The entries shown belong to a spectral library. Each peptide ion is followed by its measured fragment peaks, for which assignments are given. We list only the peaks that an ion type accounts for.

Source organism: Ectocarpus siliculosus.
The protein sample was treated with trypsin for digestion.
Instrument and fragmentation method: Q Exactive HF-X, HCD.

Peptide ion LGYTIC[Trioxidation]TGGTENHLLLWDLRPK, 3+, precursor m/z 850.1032
    m/z=244.166; y=399; ion=y2+
    m/z=304.130; y=229; ion=int GYT-H2O
    m/z=322.139; y=161; ion=int GYT
    m/z=334.176; y=180; ion=b3+
    m/z=400.267; y=142; ion=y3+
    m/z=417.213; y=613; ion=b4-H2O+
    m/z=435.224; y=375; ion=b4+
    m/z=513.352; y=805; ion=y4+
    m/z=520.313; y=154; ion=a5+
    m/z=530.300; y=294; ion=b5-H2O+
    m/z=548.313; y=166; ion=b5+
    m/z=628.379; y=346; ion=y5+
    m/z=814.460; y=532; ion=y6+
    m/z=846.470; y=768; ion=y14++
    m/z=866.472; y=184; ion=y15-NH3++
    m/z=874.975; y=999; ion=y15++
    m/z=916.994; y=150; ion=y16-NH3++
    m/z=925.501; y=585; ion=y16++
    m/z=927.542; y=485; ion=y7+
    m/z=1000.999; y=450; ion=y17++
    m/z=1040.629; y=404; ion=y8+
    m/z=1057.537; y=141; ion=y18++
P(correct): 90%

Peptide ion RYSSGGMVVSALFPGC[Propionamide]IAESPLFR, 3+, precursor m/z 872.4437
    m/z=187.108; y=104; ion=int VS
    m/z=329.127; y=105; ion=int PGC[Propionamide]
    m/z=419.697; y=104; ion=b8++
    m/z=469.232; y=94; ion=b9++
    m/z=503.742; y=226; ion=b10-H2O++
    m/z=512.747; y=72; ion=b10++
    m/z=513.247; y=81; ion=int PGC[Propionamide]IA
    m/z=532.323; y=92; ion=y4+
    m/z=539.260; y=156; ion=b11-H2O++
    m/z=619.356; y=166; ion=y5+
    m/z=630.822; y=256; ion=y11++
    m/z=704.358; y=90; ion=y12++
    m/z=739.316; y=166; ion=b7+
    m/z=748.402; y=107; ion=y6+
    m/z=819.436; y=241; ion=y7+
    m/z=838.387; y=230; ion=b8+
    m/z=925.451; y=525; ion=b18-H2O++
    m/z=932.521; y=126; ion=y8+
    m/z=937.456; y=79; ion=b9+
    m/z=1006.477; y=84; ion=b10-H2O+
    m/z=1095.526; y=264; ion=b11+
    m/z=1096.053; y=196; ion=y21-H2O++
    m/z=1106.566; y=76; ion=y9+
    m/z=1163.589; y=122; ion=y10+
    m/z=1180.610; y=87; ion=a12+
    m/z=1208.608; y=262; ion=b12+
    m/z=1260.637; y=999; ion=y11+
    m/z=1327.688; y=120; ion=a13+
    m/z=1355.680; y=267; ion=b13+
    m/z=1407.711; y=164; ion=y12+
P(correct): 90%